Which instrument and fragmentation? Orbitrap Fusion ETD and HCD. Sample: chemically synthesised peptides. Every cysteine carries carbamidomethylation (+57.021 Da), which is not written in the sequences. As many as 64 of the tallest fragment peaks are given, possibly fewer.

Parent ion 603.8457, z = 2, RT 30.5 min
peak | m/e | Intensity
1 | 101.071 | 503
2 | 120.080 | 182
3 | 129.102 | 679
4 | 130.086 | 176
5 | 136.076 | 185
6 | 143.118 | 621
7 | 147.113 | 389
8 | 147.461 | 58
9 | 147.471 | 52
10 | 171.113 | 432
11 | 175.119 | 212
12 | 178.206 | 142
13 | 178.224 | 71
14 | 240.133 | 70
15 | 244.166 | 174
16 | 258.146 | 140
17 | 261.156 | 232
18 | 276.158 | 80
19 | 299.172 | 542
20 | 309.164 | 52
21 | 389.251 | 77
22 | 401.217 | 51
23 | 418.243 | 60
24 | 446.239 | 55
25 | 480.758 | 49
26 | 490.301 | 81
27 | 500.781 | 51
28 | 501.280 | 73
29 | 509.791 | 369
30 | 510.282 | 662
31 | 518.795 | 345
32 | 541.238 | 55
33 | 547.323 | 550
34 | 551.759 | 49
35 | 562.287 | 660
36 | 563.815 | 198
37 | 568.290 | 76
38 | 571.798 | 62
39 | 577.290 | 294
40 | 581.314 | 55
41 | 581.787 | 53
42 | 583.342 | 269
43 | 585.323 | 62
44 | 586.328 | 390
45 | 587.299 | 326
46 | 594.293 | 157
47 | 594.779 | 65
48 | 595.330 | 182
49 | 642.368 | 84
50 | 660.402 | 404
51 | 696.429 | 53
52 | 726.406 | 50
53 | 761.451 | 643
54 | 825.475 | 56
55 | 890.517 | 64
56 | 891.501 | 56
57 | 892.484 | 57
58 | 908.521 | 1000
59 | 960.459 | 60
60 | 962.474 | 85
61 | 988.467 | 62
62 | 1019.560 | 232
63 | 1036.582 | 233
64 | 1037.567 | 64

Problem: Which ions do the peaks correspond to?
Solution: [(147.11, "y1"), (261.16, "y2"), (389.25, "y3"), (490.30, "y4"), (547.32, "y5"), (660.40, "y6"), (761.45, "y7"), (908.52, "y8"), (1036.58, "y9"), (518.80, "y9(2+)"), (171.11, "b2"), (299.17, "b3"), (446.24, "b4"), (129.10, "y1-18"), (130.09, "y1-17"), (890.52, "y8-18"), (891.50, "y8-17"), (1019.56, "y9-17"), (509.79, "y9-18(2+)"), (510.28, "y9-17(2+)"), (642.37, "b6-18"), (143.12, "a2"), (418.24, "a4"), (595.33, "prec-17(2+)"), (401.22, "internal GTKN"), (101.07, "imm Q"), (120.08, "imm F")]

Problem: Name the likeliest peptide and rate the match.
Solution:
1. GLQFTLGTKNK, 0.99

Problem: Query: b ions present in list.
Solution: b2, b3 and b4.